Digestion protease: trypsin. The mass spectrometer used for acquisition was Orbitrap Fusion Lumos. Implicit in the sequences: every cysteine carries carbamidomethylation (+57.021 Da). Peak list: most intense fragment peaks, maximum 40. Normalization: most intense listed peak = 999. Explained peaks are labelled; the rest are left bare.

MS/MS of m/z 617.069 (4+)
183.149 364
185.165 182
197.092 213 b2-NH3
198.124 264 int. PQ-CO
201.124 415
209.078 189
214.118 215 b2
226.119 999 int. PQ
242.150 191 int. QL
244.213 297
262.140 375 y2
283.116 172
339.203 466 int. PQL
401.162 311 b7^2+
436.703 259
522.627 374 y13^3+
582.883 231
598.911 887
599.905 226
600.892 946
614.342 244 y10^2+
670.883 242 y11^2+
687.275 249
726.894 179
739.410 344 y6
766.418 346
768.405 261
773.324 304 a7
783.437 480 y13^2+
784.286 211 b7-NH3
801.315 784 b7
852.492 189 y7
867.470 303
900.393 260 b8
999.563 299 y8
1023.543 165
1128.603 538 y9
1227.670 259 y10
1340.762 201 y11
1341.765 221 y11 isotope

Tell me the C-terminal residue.
Lysine [K].

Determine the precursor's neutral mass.
2464.247 Da, from (m/z − 1.00728) × 4.

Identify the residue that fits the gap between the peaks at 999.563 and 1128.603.
Measured gap 129.040 versus residue mass 129.043: a match to glutamate (E).

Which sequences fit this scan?
VNSSHM(ox)EVPQLVEFIHQLVDK
Posterior probability: 0.99
Competing matches: none in contention